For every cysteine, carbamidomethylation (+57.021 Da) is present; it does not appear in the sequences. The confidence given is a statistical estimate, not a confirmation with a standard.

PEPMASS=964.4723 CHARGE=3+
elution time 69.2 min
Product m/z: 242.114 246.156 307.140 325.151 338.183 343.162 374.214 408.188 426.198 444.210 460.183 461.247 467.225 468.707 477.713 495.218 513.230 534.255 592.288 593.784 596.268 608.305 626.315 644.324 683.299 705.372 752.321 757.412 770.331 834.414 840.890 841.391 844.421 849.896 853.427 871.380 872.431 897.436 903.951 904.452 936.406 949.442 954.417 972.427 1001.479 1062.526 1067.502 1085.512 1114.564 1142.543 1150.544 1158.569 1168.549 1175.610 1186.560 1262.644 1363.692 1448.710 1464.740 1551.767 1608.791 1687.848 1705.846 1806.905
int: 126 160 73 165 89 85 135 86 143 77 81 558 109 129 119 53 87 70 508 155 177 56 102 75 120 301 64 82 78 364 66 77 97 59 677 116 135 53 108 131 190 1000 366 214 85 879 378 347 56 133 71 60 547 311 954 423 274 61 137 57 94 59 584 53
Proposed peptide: SLHEESSTTLTPGSTTSLLDEIMSQAR, firm
Modifications: none
Formula: C119H199N33O48S
Monoisotopic mass: 2890.3866 Da
Matched intensity: 85%
Bonds covered: 23 of 26
Source protein: Photorhabdus luminescens subsp. laumondii TTO1 complete genome segment 2/17 (plu0371, Q7N9G5)
Measured neutral mass: 2890.395 Da
Peaks accounted for:
* 242.114 = PGS internal
* 246.156 = y2
* 338.183 = b3
* 343.162 = TPGS internal
* 374.214 = y3
* 444.210 = PGSTT internal
* 461.247 = y4
* 467.225 = b4
* 477.713 = b9-18^2
* 534.255 = b10-18^2
* 592.288 = y5
* 593.784 = b11^2
* 596.268 = b5
* 683.299 = b6
* 705.372 = y6
* 752.321 = b7-18
* 770.331 = b7
* 834.414 = y7
* 844.421 = y16-18^2
* 849.896 = b17-18^2
* 853.427 = y16^2
* 871.380 = b8
* 903.951 = y17^2
* 904.452 = y17^2 13C
* 949.442 = y8
* 954.417 = b9-18
* 972.427 = b9
* 1062.526 = y9
* 1067.502 = b10-18
* 1085.512 = b10
* 1158.569 = a11
* 1168.549 = b11-18
* 1175.610 = y10
* 1186.560 = b11
* 1262.644 = y11
* 1363.692 = y12
* 1464.740 = y13
* 1551.767 = y14
* 1608.791 = y15
* 1687.848 = y16-18
* 1705.846 = y16
* 1806.905 = y17

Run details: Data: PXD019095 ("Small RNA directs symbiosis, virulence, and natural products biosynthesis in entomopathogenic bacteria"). Sample source (organism): Photorhabdus laumondii. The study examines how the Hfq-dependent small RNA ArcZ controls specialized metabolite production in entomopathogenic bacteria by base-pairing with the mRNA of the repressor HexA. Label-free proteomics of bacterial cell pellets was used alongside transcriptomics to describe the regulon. enzyme=trypsin. Note that the instrument was Q Exactive.